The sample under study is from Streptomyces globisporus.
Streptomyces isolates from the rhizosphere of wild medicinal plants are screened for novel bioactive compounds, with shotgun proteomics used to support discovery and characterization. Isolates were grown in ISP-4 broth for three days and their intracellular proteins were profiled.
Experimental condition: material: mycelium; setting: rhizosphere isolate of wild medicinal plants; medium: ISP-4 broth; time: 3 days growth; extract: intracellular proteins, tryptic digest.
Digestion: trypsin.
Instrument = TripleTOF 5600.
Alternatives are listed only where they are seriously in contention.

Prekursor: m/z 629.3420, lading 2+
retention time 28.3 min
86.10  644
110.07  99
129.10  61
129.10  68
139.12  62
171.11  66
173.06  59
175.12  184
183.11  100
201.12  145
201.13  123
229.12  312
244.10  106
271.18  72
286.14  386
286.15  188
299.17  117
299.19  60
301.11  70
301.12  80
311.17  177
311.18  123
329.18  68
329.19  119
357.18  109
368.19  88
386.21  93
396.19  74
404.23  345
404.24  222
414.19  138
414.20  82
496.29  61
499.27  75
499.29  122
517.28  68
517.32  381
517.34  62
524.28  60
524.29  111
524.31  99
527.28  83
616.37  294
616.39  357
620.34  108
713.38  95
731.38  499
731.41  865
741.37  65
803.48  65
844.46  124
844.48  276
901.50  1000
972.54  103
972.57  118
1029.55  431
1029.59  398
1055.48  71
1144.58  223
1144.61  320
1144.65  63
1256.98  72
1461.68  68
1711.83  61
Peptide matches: {"LDGAGLDVLGTAR": 0.99}
Chemical formula: C53H92N16O19
Intensity explained: 62%
Backbone bonds with an ion: 10 of 12
Protein: Chaperonin GroEL (groEL, A0ABN8UUR1)
Residues: 309-321
Protein's organism: Streptomyces globisporus
Precursor neutral mass: 1256.669 Da
Residues whose order the peaks leave open: G10-A12
Fragment annotation:
| m/z | ion |
|---|---|
| 901.50 | y9 |
| 731.41 | y7 |
| 86.10 | imm L/I |
| 1029.55 | y11 |
| 286.14 | b3 |
| 517.32 | y5 |
| 616.39 | y6 |
| 404.23 | y4 |
| 1144.61 | y12 |
| 229.12 | b2 |
| 844.48 | y8 |
| 175.12 | y1 |
| 201.12 | a2 |
| 499.29 | y5-H2O |
| 329.19 | y3-H2O |
| 299.17 | internal GAGL |
| 357.18 | b4 |
| 620.34 | parent-H2O++ |
| 244.10 | internal DGA |
| 972.54 | y10 |
| 713.38 | y7-H2O |
| 386.21 | y4-H2O |
| 527.28 | b6 |
| 414.20 | b5 |
| 396.19 | b5-H2O |
| 171.11 | internal GL |
| 741.37 | b8 |
| 173.06 | internal DG |